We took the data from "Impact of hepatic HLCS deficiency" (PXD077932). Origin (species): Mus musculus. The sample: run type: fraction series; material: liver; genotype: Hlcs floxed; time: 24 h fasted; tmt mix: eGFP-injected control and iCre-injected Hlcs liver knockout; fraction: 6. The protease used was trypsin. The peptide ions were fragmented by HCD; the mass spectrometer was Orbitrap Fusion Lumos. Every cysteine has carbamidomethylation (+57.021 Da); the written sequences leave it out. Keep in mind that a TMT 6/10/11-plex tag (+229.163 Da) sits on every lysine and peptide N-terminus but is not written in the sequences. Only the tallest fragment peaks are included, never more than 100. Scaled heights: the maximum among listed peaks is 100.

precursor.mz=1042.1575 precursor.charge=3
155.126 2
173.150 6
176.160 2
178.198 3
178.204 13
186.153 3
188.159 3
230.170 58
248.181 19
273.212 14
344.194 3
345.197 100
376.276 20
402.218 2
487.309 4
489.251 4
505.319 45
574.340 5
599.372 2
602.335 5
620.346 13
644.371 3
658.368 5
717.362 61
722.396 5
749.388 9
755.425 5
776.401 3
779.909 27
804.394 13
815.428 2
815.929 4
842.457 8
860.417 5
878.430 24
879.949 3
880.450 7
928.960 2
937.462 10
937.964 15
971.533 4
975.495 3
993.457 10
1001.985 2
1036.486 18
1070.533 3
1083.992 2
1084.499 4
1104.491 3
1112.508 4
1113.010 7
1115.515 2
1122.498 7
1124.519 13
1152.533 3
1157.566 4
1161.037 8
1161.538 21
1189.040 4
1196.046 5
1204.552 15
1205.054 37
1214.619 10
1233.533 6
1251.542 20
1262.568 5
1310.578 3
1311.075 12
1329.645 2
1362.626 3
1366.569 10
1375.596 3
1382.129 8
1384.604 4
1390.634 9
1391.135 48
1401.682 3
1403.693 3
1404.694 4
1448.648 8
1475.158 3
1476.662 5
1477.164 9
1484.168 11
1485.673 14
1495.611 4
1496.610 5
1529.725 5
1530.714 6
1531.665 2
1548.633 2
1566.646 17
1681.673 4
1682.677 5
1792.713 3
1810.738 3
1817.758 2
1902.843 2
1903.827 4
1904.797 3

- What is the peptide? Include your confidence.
  N[Deamidated]GSLDSPGKQDAEDEEDEEDEK (0.99)

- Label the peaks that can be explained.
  {"tag ion": 230.170, "b1": 345.197, "y1": 376.276, "b2": 402.218, "y2-18": 487.309, "b3": 489.251, "y2": 505.319, "a4": 574.340, "internal-SPGK": 599.372, "b4": 602.335, "y3": 620.346, "b9^2+": 658.368, "b5": 717.362, "b10^2+": 722.396, "y4": 749.388, "internal-PGKQD": 755.425, "a6": 776.401, "b11^2+": 779.909, "b6": 804.394, "b12^2+": 815.428, "b12^2+ M+1": 815.929, "y5-18": 860.417, "y5": 878.430, "b13^2+": 879.949, "b13^2+ M+1": 880.450, "b14^2+": 937.462, "b14^2+ M+1": 937.964, "y6": 993.457, "b15^2+": 1001.985, "prec-17^3+": 1036.486, "y14^2+": 1083.992, "y14^2+ M+1": 1084.499, "y7-18": 1104.491, "y15^2+": 1112.508, "y15^2+ M+1": 1113.010, "b17-17^2+": 1115.515, "y7": 1122.498, "y16-17^2+": 1152.533, "y16^2+": 1161.037, "y16^2+ M+1": 1161.538, "y17-17^2+": 1196.046, "y17^2+": 1204.552, "y17^2+ M+1": 1205.054, "y8-18": 1233.533, "y8": 1251.542, "b20^2+": 1310.578, "y9": 1366.569, "y21-17^2+": 1382.129, "y21^2+": 1390.634, "y10": 1495.611, "y10 M+1": 1496.610, "y11-18": 1548.633, "y11": 1566.646, "y12": 1681.673, "y12 M+1": 1682.677, "y13-17": 1792.713}

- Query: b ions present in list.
  b1, b2, b3, b4, b5, b6, b9, b10, b11, b12, b13, b14, b15 and b20.

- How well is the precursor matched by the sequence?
  The error is +1.5 ppm relative to the theoretical m/z of 1042.1559.

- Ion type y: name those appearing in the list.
  y1, y2, y3, y4, y5, y6, y7, y8, y9, y10, y11, y12, y14, y15, y16, y17 and y21.